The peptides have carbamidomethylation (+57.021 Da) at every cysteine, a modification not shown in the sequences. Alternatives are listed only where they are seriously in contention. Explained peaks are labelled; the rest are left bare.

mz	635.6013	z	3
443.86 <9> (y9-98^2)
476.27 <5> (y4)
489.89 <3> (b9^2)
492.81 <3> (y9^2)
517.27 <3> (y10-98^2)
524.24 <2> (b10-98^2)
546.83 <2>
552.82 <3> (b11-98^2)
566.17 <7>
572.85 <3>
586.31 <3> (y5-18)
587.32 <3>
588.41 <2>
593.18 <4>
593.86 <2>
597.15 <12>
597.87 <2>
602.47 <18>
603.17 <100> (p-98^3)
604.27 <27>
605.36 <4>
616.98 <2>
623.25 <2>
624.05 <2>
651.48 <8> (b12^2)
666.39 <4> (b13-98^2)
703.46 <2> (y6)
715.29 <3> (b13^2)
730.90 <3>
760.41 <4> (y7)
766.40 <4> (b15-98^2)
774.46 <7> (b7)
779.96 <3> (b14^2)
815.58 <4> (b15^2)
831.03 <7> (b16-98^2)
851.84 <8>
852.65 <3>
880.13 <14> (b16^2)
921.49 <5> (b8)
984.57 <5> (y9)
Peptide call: SDNKAEEFGS[Phospho]GVQEAEK - high, 99%
Precursor error: -0.8 ppm; Order not fixed by the main ion series: S1-E7

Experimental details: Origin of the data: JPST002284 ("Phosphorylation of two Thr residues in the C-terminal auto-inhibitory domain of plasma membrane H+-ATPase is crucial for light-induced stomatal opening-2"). Biological source: Arabidopsis thaliana. Conditions of this sample: material: guard cell protoplasts; extract: phosphopeptide enrichment (HAMMOC titania). Protein cleavage by trypsin. Instrument of acquisition: LTQ Orbitrap. Fragment masses are of low resolution, good to about 0.5 m/z.